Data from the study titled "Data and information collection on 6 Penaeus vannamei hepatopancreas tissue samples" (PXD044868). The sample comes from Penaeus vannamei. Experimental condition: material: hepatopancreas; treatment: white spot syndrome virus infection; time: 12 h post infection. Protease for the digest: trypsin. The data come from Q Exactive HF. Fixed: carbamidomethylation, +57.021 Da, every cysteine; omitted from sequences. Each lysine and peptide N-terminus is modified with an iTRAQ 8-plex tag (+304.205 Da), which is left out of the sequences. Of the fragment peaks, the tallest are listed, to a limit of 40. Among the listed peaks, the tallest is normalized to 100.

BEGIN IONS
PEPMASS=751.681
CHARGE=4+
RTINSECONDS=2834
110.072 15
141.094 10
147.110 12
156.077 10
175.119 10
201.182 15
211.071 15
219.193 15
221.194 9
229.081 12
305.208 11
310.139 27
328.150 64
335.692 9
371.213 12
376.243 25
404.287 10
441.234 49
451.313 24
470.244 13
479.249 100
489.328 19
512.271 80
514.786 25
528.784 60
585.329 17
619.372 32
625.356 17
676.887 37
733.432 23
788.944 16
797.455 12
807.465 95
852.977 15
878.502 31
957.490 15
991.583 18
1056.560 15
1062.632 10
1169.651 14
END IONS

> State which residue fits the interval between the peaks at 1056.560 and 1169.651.
Gap 113.091: leucine or isoleucine (L/I), residue mass 113.084.

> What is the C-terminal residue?
R, arginine.

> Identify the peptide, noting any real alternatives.
- VHEATDVIIQQIN[Deamidated]STISELKR (0.85)
- VHEATDVIIQQINSTISELKR selected as M+1 (0.05)
Either deamidation, or the instrument picked a heavier isotope.

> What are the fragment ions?
175.12 is y1, 619.37 is y8²⁺, 676.89 is y9²⁺, 733.43 is y10²⁺, 797.46 is y11²⁺, 404.29 is b1, 335.69 is b3²⁺, 371.21 is b4²⁺, 957.49 is b6, 479.25 is b6²⁺, 1056.56 is b7, 528.78 is b7²⁺, 1169.65 is b8, 585.33 is b8²⁺, 788.94 is y11-NH3²⁺, 852.98 is y12-NH3²⁺, 470.24 is b6-H2O²⁺, 110.07 is immonium H

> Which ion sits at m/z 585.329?
m/z: 585.329 | Ion: b8²⁺ | Description: the first 8 residues (VHEATDVI), charge 2+